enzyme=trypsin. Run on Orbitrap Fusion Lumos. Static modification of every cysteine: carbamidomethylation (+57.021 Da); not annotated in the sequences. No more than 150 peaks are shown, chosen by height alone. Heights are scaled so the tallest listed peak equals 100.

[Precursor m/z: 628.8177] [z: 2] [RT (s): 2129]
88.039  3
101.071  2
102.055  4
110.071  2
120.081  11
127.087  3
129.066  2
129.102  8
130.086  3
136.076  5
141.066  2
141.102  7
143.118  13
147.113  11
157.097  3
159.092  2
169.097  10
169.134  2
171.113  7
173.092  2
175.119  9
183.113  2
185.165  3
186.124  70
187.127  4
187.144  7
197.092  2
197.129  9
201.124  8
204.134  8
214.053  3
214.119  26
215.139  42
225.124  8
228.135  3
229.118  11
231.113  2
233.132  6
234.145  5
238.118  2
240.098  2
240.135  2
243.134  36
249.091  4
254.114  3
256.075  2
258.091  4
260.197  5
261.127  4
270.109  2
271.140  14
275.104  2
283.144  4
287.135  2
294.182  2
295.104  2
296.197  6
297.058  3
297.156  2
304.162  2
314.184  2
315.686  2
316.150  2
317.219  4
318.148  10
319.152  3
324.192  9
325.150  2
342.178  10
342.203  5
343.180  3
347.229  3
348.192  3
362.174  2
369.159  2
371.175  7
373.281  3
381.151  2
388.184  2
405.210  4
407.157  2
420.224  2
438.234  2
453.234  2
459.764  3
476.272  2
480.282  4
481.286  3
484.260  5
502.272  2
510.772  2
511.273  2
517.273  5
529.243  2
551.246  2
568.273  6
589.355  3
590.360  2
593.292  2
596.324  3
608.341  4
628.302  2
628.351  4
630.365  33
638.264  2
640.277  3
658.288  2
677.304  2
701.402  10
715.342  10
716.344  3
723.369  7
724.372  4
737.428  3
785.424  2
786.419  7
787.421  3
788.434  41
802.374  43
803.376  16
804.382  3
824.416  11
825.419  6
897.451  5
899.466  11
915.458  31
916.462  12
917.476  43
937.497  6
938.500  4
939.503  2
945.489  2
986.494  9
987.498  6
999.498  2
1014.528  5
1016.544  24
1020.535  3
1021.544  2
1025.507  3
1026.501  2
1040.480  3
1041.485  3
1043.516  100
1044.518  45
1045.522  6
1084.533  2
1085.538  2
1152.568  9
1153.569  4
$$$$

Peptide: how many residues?
The peptide is 11 residues long.

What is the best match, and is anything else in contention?
NVGAISFYTER, probability 99%

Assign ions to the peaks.
101.071 internal-GA-CO
102.055 Imm-E
120.081 Imm-F
129.066 internal-GA
129.102 internal-VG-CO
136.076 Imm-Y
157.097 internal-VG
175.119 y1
183.113 internal-IS-H2O
186.124 a2
187.127 a2 M+1
197.092 b2-NH3
201.124 internal-IS
214.119 b2
228.135 internal-VGA
254.114 b3-NH3
271.140 b3
287.135 y2-NH3
304.162 y2
314.184 a4
325.150 b4-NH3
342.178 b4
343.180 b4 M+1
348.192 internal-ISF
388.184 y3-NH3
405.210 y3
438.234 b5-NH3
551.246 y4-NH3
568.273 y4
715.342 y5
716.344 y5 M+1
802.374 y6
803.376 y6 M+1
804.382 y6 M+2
897.451 y7-H2O
915.458 y7
916.462 y7 M+1
986.494 y8
987.498 y8 M+1
1025.507 y9-H2O
1043.516 y9
1044.518 y9 M+1
1045.522 y9 M+2